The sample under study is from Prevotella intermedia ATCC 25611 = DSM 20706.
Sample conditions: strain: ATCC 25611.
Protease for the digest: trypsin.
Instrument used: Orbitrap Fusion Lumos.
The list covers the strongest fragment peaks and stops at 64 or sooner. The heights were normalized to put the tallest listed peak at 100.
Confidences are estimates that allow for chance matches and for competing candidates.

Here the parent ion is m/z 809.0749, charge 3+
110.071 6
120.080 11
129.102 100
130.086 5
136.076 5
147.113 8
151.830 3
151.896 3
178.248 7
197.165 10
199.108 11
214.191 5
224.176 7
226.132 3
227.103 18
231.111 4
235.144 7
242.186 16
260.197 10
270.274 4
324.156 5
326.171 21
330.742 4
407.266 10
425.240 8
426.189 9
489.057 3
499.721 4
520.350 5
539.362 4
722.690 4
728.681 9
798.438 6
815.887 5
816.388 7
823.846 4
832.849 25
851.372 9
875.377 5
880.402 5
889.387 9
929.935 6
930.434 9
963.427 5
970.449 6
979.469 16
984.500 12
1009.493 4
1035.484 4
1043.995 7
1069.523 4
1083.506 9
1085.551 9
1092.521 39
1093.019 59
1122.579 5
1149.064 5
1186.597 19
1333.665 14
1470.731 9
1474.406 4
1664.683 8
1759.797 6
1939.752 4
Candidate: KIPEVVEC(+57.02)HFTTGEYDLFIK
Estimated confidence: 99%
Mods: carbamidomethylation on C8
Chemical formula: C112H169N25O33S
Calculated monoisotopic mass: 2424.2035 Da
Mass error: -0.3 ppm
Intensity explained: 76%
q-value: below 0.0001
Order taken from the database: G13-E14, Y15-D16
Matched peaks: 129.102 y1-H2O, 1093.019 y18++ 13C, 1092.521 y18++, 326.171 int. PEV, 1186.597 y10, 227.103 int. PE, 979.469 y16++, 242.186 b2, 1333.665 y11, 984.500 y8, 120.080 imm. F, 199.108 int. PE-CO, 407.266 y3, 260.197 y2, 728.681 y18+++, 930.434 y15++ 13C, 1470.731 y12, 1083.506 b18++, 1085.551 y9, 147.113 y1, 425.240 int. PEVV, 1043.995 y17++, 816.388 y13++ 13C, 224.176 b2-H2O, 929.935 y15++, 798.438 y6, 1759.797 y14, 110.071 imm. H, 815.887 y13++, 214.191 a2, 880.402 y14++, 1149.064 y19++, 520.350 y4, 130.086 y1-NH3, 136.076 imm. Y, 1035.484 y17-NH3++, 226.132 b4-NH3++